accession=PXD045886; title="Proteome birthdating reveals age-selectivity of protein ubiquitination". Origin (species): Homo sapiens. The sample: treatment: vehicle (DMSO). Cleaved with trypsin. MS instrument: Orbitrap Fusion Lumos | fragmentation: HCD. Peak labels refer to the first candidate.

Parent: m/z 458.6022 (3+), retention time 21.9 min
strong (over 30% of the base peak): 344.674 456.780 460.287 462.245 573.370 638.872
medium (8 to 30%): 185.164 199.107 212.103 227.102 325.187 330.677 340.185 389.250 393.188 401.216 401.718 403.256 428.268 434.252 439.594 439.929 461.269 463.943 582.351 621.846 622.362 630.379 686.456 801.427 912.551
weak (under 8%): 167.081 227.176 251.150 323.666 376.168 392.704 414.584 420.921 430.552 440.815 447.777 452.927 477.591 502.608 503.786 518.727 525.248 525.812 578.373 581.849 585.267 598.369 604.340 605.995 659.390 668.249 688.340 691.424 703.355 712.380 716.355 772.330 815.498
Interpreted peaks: {"y2": 389.250, "y3": 460.287, "y4": 573.370, "y5": 686.456, "y6": 815.498, "y7": 912.551, "y7²⁺": 456.780, "y9²⁺": 581.849, "y10²⁺": 638.872, "b2": 212.103, "b3": 325.187, "b4": 462.245, "b6": 688.340, "b6²⁺": 344.674, "b7": 801.427, "b7²⁺": 401.216, "y7-H2O²⁺": 447.777, "b7-NH3²⁺": 392.704, "a4": 434.252, "precursor-NH3³⁺": 452.927, "PE-CO internal": 199.107, "PE internal": 227.102, "LL internal": 227.176, "IH internal": 251.150, "PEL internal": 340.185}
Putative peptide: PNIHPELLAK[+114.0429]K (0.75); else PNIHPELLAKK[+114.0429] (0.20)
The doubt is over which residue is modified.
Species: Homo sapiens
Precursor neutral mass: 1372.785 Da